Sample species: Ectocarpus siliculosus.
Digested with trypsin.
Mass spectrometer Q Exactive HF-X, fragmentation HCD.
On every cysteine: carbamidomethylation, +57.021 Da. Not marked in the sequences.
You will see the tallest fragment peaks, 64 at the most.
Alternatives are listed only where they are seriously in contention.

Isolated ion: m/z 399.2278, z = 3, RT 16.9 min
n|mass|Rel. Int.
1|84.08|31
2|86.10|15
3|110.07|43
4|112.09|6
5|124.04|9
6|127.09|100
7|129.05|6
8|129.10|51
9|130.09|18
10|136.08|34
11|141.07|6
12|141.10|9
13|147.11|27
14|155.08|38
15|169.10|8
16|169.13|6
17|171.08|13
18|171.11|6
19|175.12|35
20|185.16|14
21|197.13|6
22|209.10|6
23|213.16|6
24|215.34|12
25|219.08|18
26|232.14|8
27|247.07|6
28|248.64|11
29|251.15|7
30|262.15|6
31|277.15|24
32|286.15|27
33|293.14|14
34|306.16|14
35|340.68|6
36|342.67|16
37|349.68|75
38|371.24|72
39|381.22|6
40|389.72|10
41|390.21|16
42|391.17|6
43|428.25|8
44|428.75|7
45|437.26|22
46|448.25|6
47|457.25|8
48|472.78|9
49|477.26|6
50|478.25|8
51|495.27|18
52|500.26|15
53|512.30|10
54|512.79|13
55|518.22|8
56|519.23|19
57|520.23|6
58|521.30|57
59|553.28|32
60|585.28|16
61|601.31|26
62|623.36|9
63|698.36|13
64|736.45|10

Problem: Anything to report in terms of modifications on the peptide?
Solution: Negative.

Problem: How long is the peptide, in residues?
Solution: It has 11 residues.

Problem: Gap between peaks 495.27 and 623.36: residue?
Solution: Measured gap 128.09 versus residue mass 128.09: a match to lysine (K).

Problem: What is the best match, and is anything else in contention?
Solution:
* GPPAHLKPNHK (99%)

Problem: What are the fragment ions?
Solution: 147.11 (y1 +K), 495.27 (y4 +PNH), 623.36 (y5 +K), 736.45 (y6 +L), 437.26 (y7^2 +H), 472.78 (y8^2 +A), 521.30 (y9^2 +P), 155.08 (b2 +GP), 129.10 (y1-18), 130.09 (y1-17), 477.26 (y4-18), 428.75 (y7-17^2), 512.79 (y9-17^2), 448.25 (b9-17^2), 127.09 (a2), 306.16 (internal-PAH), 84.08 (immonium K-17), 86.10 (immonium L/I), 110.07 (immonium H)

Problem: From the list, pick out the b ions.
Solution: b2.

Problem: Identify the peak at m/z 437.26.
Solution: You are looking at y7^2 at m/z 437.26, which corresponds to the last 7 residues (HLKPNHK), charge 2+.